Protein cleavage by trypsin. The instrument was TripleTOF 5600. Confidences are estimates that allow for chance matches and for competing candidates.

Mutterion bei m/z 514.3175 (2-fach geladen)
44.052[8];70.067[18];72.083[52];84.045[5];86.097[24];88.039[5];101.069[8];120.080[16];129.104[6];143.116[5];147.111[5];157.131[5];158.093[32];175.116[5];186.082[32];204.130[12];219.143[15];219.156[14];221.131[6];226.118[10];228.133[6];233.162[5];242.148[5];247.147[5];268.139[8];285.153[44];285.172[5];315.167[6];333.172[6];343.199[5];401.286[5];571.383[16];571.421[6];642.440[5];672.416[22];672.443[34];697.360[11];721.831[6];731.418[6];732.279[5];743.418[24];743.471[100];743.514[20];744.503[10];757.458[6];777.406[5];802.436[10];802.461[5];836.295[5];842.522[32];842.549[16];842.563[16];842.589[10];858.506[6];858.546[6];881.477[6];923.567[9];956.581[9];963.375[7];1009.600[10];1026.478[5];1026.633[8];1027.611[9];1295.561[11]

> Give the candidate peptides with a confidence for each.
NAVATGLILR (confidence 99%)

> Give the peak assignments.
y1 (175.116), y3 (401.286), y5 (571.383), y6 (672.443), y7 (743.471), y8 (842.549), b2 (186.082), b3 (285.153), a2 (158.093), p (1027.611), AVA internal (242.148), AVAT internal (343.199), Imm-V (72.083), Imm-L/I (86.097)